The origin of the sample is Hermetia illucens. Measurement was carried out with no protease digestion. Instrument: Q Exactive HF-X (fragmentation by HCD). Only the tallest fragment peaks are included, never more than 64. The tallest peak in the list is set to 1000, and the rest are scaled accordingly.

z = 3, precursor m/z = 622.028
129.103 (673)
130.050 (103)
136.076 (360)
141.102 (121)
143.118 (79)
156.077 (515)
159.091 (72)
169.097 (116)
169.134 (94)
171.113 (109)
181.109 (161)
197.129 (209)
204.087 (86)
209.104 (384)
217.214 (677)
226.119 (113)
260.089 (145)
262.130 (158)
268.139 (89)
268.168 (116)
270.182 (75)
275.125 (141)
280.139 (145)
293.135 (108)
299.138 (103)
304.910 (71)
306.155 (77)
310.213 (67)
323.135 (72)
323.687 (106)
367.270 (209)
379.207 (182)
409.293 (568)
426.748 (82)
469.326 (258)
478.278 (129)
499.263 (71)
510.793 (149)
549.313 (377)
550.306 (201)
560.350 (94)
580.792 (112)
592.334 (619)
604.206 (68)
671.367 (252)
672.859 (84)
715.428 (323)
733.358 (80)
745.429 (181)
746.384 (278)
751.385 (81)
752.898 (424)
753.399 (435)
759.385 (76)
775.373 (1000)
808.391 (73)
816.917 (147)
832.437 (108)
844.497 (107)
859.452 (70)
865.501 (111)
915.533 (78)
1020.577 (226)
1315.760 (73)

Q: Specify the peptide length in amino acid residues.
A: 18 amino acid residues.

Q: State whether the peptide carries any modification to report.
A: Modifications to report: none.

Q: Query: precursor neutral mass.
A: 1863.062 Da, i.e. (m/z − 1.00728) × 3.

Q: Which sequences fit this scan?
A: HAAVVAPVVPAHPVLLHH (confidence 0.99)

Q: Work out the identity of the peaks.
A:
- y1, 156.077
- y2, 293.135
- y6, 715.428
- y7++, 426.748
- y9, 1020.577
- y9++, 510.793
- y12, 1315.760
- b2, 209.104
- b3, 280.139
- b4, 379.207
- b5, 478.278
- b6, 549.313
- b7++, 323.687
- b8, 745.429
- b9, 844.497
- y2-H2O, 275.125
- b3-H2O, 262.130
- a2, 181.109
- int(VAP), 268.168
- int(AVV), 270.182
- int(PAH), 306.155
- int(PVL), 310.213

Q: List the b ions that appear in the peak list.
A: b2, b3, b4, b5, b6, b7, b8 and b9.